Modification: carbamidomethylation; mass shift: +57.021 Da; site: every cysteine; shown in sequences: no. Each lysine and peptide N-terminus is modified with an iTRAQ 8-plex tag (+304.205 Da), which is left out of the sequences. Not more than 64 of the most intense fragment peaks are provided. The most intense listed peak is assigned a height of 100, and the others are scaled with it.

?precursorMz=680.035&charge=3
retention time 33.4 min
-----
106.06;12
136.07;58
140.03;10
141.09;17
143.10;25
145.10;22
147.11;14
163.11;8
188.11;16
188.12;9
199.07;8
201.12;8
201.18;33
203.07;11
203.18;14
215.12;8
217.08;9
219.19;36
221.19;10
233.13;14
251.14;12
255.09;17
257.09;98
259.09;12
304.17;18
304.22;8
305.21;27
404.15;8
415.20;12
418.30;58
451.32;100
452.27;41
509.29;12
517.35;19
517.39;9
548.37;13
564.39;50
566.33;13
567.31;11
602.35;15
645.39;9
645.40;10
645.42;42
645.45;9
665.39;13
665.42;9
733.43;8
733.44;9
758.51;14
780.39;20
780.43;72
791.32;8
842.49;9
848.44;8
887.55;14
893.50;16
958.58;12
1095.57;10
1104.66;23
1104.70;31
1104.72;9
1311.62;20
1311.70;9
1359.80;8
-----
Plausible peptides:
  FGGVDLSDTDYLK | 0.99
Mods: only the fixed ones
Calculated mass: 2037.0880 Da
Backbone bonds with an ion: 11 of 12
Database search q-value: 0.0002
Protein match: Tyrosinase copper-binding domain-containing protein (Ahy_B03g063277, A0A444ZWV1)
Residues: 369-381
Neutral mass: 2037.083 Da
Residues whose order the peaks leave open: S7-D8
Assigned peaks: Y immonium at 136.07 | tag ion at 305.21 | y1 at 451.32 | b1 at 452.27 | b2 at 509.29 | y2 at 564.39 | b3 at 566.33 | b4 at 665.39 | b5 at 780.43 | y4 at 842.49 | b6 at 893.50 | b8 at 1095.57 | b10 at 1311.62

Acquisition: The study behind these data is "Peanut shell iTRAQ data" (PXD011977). The sample was taken from Arachis hypogaea. Sample details: run type: fraction series; material: shell; extract: high-pH reversed-phase peptide fraction; itraq channels: mixed treatment conditions. Protease: trypsin. Which instrument? TripleTOF 5600.